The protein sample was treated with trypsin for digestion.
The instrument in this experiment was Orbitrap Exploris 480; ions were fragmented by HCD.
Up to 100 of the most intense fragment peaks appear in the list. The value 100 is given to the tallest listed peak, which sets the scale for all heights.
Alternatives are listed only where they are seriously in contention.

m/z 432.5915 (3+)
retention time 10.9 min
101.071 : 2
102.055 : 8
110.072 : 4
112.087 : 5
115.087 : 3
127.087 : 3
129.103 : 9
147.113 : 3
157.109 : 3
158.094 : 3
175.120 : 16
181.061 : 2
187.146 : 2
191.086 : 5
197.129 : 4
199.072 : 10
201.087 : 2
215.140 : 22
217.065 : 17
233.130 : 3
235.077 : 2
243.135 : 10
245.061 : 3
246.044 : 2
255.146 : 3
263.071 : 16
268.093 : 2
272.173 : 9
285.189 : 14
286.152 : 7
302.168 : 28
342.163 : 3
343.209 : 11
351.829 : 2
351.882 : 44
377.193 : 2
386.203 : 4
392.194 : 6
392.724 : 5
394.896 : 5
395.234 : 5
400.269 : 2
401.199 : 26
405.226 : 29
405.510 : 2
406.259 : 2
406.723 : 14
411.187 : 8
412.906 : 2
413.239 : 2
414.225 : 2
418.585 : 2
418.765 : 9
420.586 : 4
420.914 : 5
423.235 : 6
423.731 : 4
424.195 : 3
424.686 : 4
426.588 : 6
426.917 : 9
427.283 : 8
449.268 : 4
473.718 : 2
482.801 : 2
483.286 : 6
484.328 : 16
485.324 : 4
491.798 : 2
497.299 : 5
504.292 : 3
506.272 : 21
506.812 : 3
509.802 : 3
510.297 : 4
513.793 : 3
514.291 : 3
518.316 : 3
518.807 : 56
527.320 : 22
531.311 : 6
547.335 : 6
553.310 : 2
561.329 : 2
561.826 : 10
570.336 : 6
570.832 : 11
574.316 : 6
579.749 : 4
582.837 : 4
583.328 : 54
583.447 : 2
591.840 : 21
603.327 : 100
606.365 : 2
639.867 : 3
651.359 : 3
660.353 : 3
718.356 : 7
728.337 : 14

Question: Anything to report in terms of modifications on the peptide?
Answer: None to report.

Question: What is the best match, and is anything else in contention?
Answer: LEAEGRRPVLR, 0.99

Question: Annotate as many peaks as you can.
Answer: 102.055 imm. E | 112.087 imm. R-NH3 | 157.109 y1-H2O | 158.094 y1-NH3 | 175.120 y1 | 215.140 a2 | 243.135 b2 | 351.882 y9+++ | 394.896 y10+++ | 395.234 y10+++ 13C | 406.723 b7++ | 418.765 y7-NH3++ | 426.588 parent-H2O+++ | 426.917 parent-NH3+++ | 427.283 y7++ | 482.801 y8-H2O++ | 483.286 y8-NH3++ | 484.328 y4 | 491.798 y8++ | 518.316 y9-H2O++ | 518.807 y9-NH3++ | 527.320 y9++ | 561.329 b10++ | 582.837 y10-H2O++ | 583.328 y10-NH3++ | 591.840 y10++